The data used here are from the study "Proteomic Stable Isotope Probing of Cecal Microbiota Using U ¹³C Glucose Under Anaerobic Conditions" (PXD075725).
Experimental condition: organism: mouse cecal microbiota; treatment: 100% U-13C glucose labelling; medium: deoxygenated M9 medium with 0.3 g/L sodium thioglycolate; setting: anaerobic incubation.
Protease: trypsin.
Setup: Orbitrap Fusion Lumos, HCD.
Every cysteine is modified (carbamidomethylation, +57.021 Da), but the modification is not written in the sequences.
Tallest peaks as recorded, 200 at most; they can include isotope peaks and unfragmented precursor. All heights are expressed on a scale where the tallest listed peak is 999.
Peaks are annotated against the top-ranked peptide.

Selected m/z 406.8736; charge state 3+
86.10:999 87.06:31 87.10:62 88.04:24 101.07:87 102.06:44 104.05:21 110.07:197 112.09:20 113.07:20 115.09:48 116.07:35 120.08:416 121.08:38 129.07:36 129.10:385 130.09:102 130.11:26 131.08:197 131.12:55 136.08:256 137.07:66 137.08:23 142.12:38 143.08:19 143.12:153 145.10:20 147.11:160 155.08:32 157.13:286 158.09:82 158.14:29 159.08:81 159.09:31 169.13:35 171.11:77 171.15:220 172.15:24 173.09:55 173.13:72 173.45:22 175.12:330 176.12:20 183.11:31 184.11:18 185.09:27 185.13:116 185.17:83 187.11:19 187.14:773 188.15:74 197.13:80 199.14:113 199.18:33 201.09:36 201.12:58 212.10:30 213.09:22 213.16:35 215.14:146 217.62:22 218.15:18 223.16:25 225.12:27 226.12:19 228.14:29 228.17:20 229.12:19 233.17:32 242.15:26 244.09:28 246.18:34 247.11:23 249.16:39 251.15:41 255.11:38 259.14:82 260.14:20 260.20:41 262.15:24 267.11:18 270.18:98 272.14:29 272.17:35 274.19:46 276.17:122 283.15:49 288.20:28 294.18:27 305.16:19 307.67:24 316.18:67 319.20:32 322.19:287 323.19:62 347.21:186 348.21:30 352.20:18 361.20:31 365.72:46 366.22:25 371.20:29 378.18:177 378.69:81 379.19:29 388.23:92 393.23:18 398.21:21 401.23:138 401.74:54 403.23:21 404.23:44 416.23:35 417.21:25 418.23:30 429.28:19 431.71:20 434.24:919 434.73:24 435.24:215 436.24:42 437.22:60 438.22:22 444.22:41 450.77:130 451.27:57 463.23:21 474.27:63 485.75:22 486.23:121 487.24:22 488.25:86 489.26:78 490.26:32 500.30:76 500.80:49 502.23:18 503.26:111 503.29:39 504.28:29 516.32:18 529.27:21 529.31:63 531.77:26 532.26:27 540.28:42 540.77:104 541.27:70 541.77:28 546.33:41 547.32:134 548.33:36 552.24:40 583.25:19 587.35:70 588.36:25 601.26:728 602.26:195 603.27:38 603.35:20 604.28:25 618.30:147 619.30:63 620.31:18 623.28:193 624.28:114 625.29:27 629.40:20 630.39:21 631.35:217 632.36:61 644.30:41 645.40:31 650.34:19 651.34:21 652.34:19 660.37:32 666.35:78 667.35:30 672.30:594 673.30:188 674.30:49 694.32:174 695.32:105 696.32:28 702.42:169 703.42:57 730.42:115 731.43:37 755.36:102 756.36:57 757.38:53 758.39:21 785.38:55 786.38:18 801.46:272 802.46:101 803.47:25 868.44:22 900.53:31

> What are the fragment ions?
* 175.12 = y1 +R
* 276.17 = y2 +T
* 347.21 = y3 +A
* 434.24 = y4 +S
* 217.62 = y4 2+
* 547.32 = y5 +L
* 272.14 = b2 +DR
* 371.20 = b3 +V
* 486.23 = b4 +D
* 601.26 = b5 +D
* 672.30 = b6 +A
* 785.38 = b7 +L
* 158.09 = y1-NH3
* 259.14 = y2-NH3
* 416.23 = y4-H2O
* 417.21 = y4-NH3
* 529.31 = y5-H2O
* 255.11 = b2-NH3
* 583.25 = b5-H2O
* 88.04 = a1
* 644.30 = a6
* 86.10 = immonium L/I
* 112.09 = immonium R-NH3
* 87.10 = immonium L/I isotope
* 176.12 = y1 isotope
* 260.14 = y2-NH3 isotope
* 348.21 = y3 isotope
* 435.24 = y4 isotope
* 436.24 = y4 2nd isotope
* 487.24 = b4 isotope
* 548.33 = y5 isotope
* 602.26 = b5 isotope
* 603.27 = b5 2nd isotope
* 673.30 = b6 isotope
* 674.30 = b6 2nd isotope
* 786.38 = b7 isotope

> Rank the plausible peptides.
DRVDDALSATR (confidence 99%)

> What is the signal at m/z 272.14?
Ion: b2. m/z: 272.14. Corresponds to the first 2 residues (DR), charge 1+.

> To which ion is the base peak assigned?
Assignment for m/z 86.10: immonium L/I, i.e. the immonium ion of leucine or isoleucine.